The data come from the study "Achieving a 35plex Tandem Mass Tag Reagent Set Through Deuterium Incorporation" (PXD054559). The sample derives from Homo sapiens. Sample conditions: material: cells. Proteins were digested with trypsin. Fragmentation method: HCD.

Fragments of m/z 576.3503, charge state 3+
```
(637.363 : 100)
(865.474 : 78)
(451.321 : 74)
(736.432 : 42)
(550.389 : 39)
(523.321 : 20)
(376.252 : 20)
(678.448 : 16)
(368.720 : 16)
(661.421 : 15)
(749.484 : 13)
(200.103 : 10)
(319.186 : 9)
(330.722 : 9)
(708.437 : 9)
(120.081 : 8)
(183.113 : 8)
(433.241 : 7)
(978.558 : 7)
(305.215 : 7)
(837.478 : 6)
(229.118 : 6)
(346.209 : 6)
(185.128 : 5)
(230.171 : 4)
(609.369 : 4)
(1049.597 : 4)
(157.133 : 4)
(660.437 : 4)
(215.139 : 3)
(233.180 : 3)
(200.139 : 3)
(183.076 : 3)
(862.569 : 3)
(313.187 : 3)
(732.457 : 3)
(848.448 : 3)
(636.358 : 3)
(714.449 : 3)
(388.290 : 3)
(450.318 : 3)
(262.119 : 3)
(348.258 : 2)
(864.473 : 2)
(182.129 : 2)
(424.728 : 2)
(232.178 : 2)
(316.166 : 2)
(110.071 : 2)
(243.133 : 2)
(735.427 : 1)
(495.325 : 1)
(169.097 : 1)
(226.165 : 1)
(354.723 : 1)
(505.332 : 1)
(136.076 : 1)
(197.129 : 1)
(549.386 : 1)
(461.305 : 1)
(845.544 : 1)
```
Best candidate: (+304.21)-AFNVELAQVK(+304.21)
How sure: 0.99
Calculated monoisotopic mass: 1726.0275 Da
Precursor mass error: +0.9 ppm
Share of listed intensity explained: 84%
Protein: NADH dehydrogenase (ubiquinone) complex I, assembly factor 6 (NDUFAF6, Q330K2)
Residues: 92-101
Taxon: Homo sapiens
Neutral mass: 1726.029 Da
Fragment ions:
```
(637.363 : 100) = b_3
(865.474 : 78) = b_5
(451.321 : 74) = y_1
(736.432 : 42) = b_4
(550.389 : 39) = y_2
(523.321 : 20) = b_2
(376.252 : 20) = b_1
(678.448 : 16) = y_3
(368.720 : 16) = unknown
(661.421 : 15) = y_3-17
(749.484 : 13) = y_4
(200.103 : 10) = int. AQ
(319.186 : 9) = unknown
(330.722 : 9) = unknown
(708.437 : 9) = a_4
(120.081 : 8) = imm F
(183.113 : 8) = unknown
(433.241 : 7) = unknown
(978.558 : 7) = b_6
(305.215 : 7) = intact tag
(837.478 : 6) = a_5
(229.118 : 6) = int. VE
(346.209 : 6) = unknown
(185.128 : 5) = int. LA
(230.171 : 4) = unknown
(609.369 : 4) = a_3
(1049.597 : 4) = b_7
(157.133 : 4) = int. LA-28
(660.437 : 4) = y_3-18
(215.139 : 3) = int. EL-28
(233.180 : 3) = unknown
(200.139 : 3) = unknown
(183.076 : 3) = unknown
(862.569 : 3) = y_5
(313.187 : 3) = int. LAQ
(732.457 : 3) = y_4-17
(848.448 : 3) = b_5-17
(636.358 : 3) = unknown
(714.449 : 3) = unknown
(388.290 : 3) = unknown
(450.318 : 3) = unknown
(262.119 : 3) = int. FN
(348.258 : 2) = a_1
(864.473 : 2) = unknown
(182.129 : 2) = unknown
(424.728 : 2) = unknown
(232.178 : 2) = unknown
(316.166 : 2) = unknown
(110.071 : 2) = unknown
(243.133 : 2) = int. EL
(735.427 : 1) = unknown
(495.325 : 1) = a_2
(169.097 : 1) = unknown
(226.165 : 1) = y_1^2+
(354.723 : 1) = unknown
(505.332 : 1) = unknown
(136.076 : 1) = unknown
(197.129 : 1) = unknown
(549.386 : 1) = unknown
(461.305 : 1) = unknown
(845.544 : 1) = y_5-17
```